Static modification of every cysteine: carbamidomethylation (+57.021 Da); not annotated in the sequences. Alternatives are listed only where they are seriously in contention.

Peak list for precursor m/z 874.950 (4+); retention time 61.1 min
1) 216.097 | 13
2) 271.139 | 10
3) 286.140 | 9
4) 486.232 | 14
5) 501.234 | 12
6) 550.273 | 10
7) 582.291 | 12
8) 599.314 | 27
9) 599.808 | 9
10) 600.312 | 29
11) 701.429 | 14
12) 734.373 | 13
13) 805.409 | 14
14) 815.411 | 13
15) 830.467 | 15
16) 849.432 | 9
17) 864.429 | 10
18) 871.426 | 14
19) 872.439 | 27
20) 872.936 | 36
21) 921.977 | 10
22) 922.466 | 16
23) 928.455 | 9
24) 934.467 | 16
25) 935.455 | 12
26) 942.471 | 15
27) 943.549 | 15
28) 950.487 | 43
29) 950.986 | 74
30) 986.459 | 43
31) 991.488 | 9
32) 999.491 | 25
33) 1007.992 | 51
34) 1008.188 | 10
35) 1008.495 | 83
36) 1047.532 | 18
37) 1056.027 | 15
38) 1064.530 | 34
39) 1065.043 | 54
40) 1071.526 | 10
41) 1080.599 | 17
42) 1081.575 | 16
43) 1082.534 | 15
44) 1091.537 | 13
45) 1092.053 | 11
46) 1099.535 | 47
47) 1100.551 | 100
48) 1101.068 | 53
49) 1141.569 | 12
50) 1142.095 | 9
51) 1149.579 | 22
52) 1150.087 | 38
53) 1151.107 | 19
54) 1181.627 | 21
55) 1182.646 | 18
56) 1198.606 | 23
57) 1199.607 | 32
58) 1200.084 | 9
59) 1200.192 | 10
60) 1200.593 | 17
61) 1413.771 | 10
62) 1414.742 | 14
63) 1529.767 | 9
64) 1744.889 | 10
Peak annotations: no ion series assigned
First choice: no reliable match

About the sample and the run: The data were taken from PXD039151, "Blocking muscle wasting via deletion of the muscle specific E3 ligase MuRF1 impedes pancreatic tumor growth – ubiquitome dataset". Derived from Mus musculus. Tibialis anterior muscles pooled per group (3-6 mice), proteins extracted and trypsin digested, diGly (K-ε-GG) peptides enriched with the PTMScan Ubiquitin Remnant Motif kit, LC-MS/MS on Orbitrap Fusion Lumos. The sample: material: tibialis anterior muscle (pooled); extract: diGly (K-ε-GG) ubiquitin remnant peptide enrichment. Protease: trypsin. Acquisition: HCD on Orbitrap Fusion Lumos.